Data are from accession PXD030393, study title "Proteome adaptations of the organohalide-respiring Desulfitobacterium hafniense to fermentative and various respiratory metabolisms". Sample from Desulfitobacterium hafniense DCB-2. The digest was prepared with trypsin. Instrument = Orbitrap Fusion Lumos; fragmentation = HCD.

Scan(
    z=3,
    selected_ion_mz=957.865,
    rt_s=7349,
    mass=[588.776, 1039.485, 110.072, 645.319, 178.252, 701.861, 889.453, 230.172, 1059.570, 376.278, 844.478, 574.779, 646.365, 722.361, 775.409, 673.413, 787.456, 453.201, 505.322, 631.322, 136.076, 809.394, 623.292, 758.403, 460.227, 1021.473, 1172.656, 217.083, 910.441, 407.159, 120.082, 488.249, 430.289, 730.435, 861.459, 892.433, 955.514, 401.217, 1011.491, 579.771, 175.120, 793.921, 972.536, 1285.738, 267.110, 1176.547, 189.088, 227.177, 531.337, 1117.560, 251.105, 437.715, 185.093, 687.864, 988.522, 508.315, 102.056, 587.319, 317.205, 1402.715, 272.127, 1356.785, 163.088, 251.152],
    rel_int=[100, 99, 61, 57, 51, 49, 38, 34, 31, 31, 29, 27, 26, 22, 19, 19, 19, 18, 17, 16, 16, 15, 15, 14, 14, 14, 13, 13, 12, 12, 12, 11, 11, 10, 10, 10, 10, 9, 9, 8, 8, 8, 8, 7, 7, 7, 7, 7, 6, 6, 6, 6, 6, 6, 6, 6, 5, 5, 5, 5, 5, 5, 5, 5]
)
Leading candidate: (tmt)-DDYVSTEHLLLAILSQGGGPAEK(tmt)
Estimated probability: 99%
Modified residues: a TMT 6/10/11-plex tag on the N-terminus and a TMT 6/10/11-plex tag on K23 | From protein: Chaperone protein ClpB (clpB, B8FXB9) | Organism: Desulfitobacterium hafniense | Residues whose order the peaks leave open: D1-D2, P20-A21
Fragment annotation: b8(2+) (588.776) | b7 (1039.485) | Imm-H (110.072) | b9(2+) (645.319) | b10(2+) (701.861) | cleaved tag (230.172) | y9 (1059.570) | y1 (376.278) | y7 (844.478) | b4 (722.361) | y4 (673.413) | y6 (787.456) | y2 (505.322) | Imm-Y (136.076) | b5 (809.394) | b3 (623.292) | b11(2+) (758.403) | b2 (460.227) | b7-H2O (1021.473) | y10 (1172.656) | b6 (910.441) | y5 (730.435) | b6-H2O (892.433) | y8-NH3 (955.514) | a7 (1011.491) | b8-H2O(2+) (579.771) | b12(2+) (793.921) | y8 (972.536) | y11 (1285.738) | int. EH (267.110) | b8 (1176.547) | int. ST (189.088) | int. LL (227.177) | Imm-E (102.056) | a1 (317.205) | b10 (1402.715) | y12 (1356.785) | int. HL (251.152)